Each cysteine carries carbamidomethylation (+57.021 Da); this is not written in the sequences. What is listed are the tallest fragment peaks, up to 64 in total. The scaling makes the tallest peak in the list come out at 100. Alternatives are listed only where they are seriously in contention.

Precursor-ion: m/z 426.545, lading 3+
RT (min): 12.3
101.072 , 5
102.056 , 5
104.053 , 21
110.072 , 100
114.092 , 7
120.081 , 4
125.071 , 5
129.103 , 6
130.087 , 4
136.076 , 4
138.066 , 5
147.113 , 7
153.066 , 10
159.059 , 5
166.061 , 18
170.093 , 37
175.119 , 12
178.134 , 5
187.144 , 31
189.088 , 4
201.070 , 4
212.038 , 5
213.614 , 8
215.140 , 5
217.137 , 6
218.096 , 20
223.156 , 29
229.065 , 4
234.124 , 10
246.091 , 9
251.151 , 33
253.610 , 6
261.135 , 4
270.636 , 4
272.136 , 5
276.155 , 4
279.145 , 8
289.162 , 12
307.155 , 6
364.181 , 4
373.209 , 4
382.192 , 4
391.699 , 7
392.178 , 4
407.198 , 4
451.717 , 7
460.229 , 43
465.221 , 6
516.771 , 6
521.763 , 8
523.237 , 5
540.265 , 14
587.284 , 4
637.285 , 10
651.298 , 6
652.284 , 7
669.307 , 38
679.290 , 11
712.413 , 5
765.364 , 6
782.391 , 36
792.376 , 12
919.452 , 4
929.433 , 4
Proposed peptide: NMIHIENHNR
Probability correct: 99%
PTMs: none | Chemical formula: C52H84N20O16S | Monoisotopic mass: 1276.6095 Da | Backbone bonds with an ion: 8 of 9 | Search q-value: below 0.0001
Fragment annotation:
101.072 , 5 <unassigned>
102.056 , 5 <immonium E>
104.053 , 21 <immonium M>
110.072 , 100 <immonium H>
114.092 , 7 <unassigned>
120.081 , 4 <unassigned>
125.071 , 5 <unassigned>
129.103 , 6 <unassigned>
130.087 , 4 <unassigned>
136.076 , 4 <unassigned>
138.066 , 5 <unassigned>
147.113 , 7 <unassigned>
153.066 , 10 <unassigned>
159.059 , 5 <unassigned>
166.061 , 18 <unassigned>
170.093 , 37 <unassigned>
175.119 , 12 <y1+>
178.134 , 5 <unassigned>
187.144 , 31 <unassigned>
189.088 , 4 <unassigned>
201.070 , 4 <unassigned>
212.038 , 5 <unassigned>
213.614 , 8 <y3++>
215.140 , 5 <unassigned>
217.137 , 6 <unassigned>
218.096 , 20 <a2+>
223.156 , 29 <int(IH-CO)>
229.065 , 4 <b2-NH3+>
234.124 , 10 <unassigned>
246.091 , 9 <b2+>
251.151 , 33 <int(IH)>
253.610 , 6 <unassigned>
261.135 , 4 <unassigned>
270.636 , 4 <y4++>
272.136 , 5 <y2-NH3+>
276.155 , 4 <unassigned>
279.145 , 8 <unassigned>
289.162 , 12 <y2+>
307.155 , 6 <y7+++>
364.181 , 4 <unassigned>
373.209 , 4 <unassigned>
382.192 , 4 <int(MIH)>
391.699 , 7 <y6++>
392.178 , 4 <unassigned>
407.198 , 4 <unassigned>
451.717 , 7 <y7-NH3++>
460.229 , 43 <y7++>
465.221 , 6 <unassigned>
516.771 , 6 <y8++>
521.763 , 8 <unassigned>
523.237 , 5 <y4-NH3+>
540.265 , 14 <y4+>
587.284 , 4 <unassigned>
637.285 , 10 <unassigned>
651.298 , 6 <y5-H2O+>
652.284 , 7 <y5-NH3+>
669.307 , 38 <y5+>
679.290 , 11 <unassigned>
712.413 , 5 <unassigned>
765.364 , 6 <y6-NH3+>
782.391 , 36 <y6+>
792.376 , 12 <unassigned>
919.452 , 4 <y7+>
929.433 , 4 <unassigned>

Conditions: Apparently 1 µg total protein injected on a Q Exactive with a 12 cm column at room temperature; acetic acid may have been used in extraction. Digestion of the proteins employed trypsin. Fragmentation was done with HCD.